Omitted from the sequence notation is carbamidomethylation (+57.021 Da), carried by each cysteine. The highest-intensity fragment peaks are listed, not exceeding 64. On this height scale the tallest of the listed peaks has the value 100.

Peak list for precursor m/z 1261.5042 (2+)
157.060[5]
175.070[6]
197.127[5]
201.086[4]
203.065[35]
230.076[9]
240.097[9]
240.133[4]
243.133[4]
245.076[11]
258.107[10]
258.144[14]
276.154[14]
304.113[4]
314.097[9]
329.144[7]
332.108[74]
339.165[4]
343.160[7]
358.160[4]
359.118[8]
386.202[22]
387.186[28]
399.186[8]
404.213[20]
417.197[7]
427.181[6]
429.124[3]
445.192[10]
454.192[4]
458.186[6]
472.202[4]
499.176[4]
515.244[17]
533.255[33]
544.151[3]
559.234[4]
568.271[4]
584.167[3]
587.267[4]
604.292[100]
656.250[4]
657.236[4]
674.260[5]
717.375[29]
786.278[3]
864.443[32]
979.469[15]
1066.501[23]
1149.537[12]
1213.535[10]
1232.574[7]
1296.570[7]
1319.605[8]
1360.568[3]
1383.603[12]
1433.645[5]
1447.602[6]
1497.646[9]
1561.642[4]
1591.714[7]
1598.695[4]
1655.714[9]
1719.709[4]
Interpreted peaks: a(2) = 175.070, int AE = 201.086, b(2) = 203.065, int ND = 230.076, int EQ-H2O = 240.097, int EI = 243.133, int DE = 245.076, int EQ = 258.107, y(2)-H2O = 258.144, y(2) = 276.154, a(3) = 304.113, b(3)-H2O = 314.097, int AEQ = 329.144, b(3) = 332.108, int IND = 343.160, int DEI = 358.160, int NDE = 359.118, y(3)-H2O = 386.202, y(3)-NH3 = 387.186, y(3) = 404.213, a(4) = 417.197, b(4)-H2O = 427.181, b(4) = 445.192, int AEQE = 458.186, int DEIN = 472.202, y(4)-H2O = 515.244, y(4) = 533.255, b(5) = 559.234, y(5)-NH3 = 587.267, y(5) = 604.292, b(6)-H2O = 656.250, b(6)-NH3 = 657.236, b(6) = 674.260, y(6) = 717.375, b(7)-NH3 = 786.278, y(7) = 864.443, y(8) = 979.469, y(9) = 1066.501, y(10)-CH4SO = 1149.537, y(10) = 1213.535, y(11)-CH4SO = 1296.570, y(11) = 1360.568, y(12)-CH4SO = 1383.603, y(12) = 1447.602, y(13)-CH4SO = 1497.646, y(13) = 1561.642, y(14)-CH4SO = 1598.695, y(15)-CH4SO = 1655.714, y(15) = 1719.709
Potential peptides: {"SDEINDEGTNSM(+15.99)M(+15.99)SDFIAEQEK": "secure"}
Error: -6.7 ppm
Source protein: Ferritin, Dps family protein (Fjoh_4766, A5FAK1)
Protein positions: 125-146
Species: Flavobacterium johnsoniae
Measured neutral mass: 2520.994 Da
Stretches of unproven order: S1-D2, G8-T9, E21-K22

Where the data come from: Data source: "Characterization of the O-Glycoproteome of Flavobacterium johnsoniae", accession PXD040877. Species of origin: Flavobacterium johnsoniae UW101. The sample: strain: UW101; material: soluble fraction; extract: SDS-PAGE gel bands, trypsin digest. The protease used was trypsin. The data come from Orbitrap Fusion Lumos.